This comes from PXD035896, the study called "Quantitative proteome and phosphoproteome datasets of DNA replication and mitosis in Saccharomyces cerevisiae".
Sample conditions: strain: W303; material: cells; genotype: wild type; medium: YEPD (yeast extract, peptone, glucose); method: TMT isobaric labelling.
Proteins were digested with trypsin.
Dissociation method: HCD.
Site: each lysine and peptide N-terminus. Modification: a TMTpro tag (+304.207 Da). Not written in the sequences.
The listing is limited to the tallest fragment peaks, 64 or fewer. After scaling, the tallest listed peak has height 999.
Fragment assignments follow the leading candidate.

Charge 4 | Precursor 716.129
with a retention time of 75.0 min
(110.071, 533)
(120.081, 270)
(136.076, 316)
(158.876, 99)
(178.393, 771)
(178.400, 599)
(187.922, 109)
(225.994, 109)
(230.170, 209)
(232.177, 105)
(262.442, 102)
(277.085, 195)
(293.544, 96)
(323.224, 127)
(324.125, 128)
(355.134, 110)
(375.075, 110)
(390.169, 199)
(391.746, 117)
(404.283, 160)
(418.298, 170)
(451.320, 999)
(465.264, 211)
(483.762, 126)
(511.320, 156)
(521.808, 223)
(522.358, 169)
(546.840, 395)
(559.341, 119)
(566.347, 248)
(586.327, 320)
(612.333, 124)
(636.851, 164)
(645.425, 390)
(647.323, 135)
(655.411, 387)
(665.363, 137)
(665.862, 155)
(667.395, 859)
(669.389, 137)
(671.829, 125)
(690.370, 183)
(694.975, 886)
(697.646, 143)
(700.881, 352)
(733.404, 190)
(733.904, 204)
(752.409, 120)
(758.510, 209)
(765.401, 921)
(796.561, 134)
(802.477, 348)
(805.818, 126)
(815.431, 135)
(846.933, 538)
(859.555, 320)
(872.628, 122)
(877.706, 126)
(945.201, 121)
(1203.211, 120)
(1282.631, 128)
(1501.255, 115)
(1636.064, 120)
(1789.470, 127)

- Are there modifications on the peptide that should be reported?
  Reportable modification: yes; oxidation on M5 and oxidation on M14.

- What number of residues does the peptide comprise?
  The peptide has 19 residues.

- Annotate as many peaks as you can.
  451.320 y1+ | 765.401 b11++ | 667.395 y3+ | 846.933 b12++ | 110.071 imm(H) | 645.425 b3+ | 700.881 b10++ | 586.327 b7++ | 136.076 imm(Y) | 566.347 y2+ | 521.808 b6++ | 465.264 b5++ | 390.169 internal-M[Oxidation]IE | 277.085 internal-M[Oxidation]E | 418.298 b1+ | 636.851 b8++ | 665.862 b9++ iso1 | 665.363 b9++ | 391.746 b4++

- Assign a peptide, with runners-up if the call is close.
  ILNHM[Oxidation]IETGAEYIM[Oxidation]ELTDK (secure)

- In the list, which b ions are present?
  b1, b3, b4, b5, b6, b7, b8, b9, b10, b11 and b12.